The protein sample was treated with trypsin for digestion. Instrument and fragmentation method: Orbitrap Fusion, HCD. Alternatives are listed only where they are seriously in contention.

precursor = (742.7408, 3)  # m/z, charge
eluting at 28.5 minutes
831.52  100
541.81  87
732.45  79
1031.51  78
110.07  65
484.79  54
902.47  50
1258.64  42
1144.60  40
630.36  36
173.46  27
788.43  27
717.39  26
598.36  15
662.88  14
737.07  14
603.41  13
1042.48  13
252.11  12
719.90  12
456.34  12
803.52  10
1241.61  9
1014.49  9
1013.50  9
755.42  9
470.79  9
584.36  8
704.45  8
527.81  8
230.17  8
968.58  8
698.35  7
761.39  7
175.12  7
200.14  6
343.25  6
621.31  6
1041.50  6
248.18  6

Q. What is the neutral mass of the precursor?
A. It is 2225.201 Da, since (m/z − 1.00728) × 3 gives that value.

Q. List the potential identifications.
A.
#1 [TMT6plex]-LLFEVHNIENASPATVSR: 99%

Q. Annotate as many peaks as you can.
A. immonium H at 110.07, y1 at 175.12, whole tag at 230.17, int(HN) at 252.11, b1 at 343.25, b2 at 456.34, b6++ at 484.79, b7++ at 541.81, b8++ at 598.36, b3 at 603.41, y12-NH3++ at 621.31, y6 at 630.36, b9++ at 662.88, y13++ at 698.35, a4 at 704.45, y7 at 717.39, b10++ at 719.90, b4 at 732.45, parent-NH3+++ at 737.07, b11++ at 755.42, y8 at 788.43, a5 at 803.52, b5 at 831.52, y9 at 902.47, b6 at 968.58, y10-H2O at 1013.50, y10-NH3 at 1014.49, y10 at 1031.51, y11 at 1144.60, y12-NH3 at 1241.61, y12 at 1258.64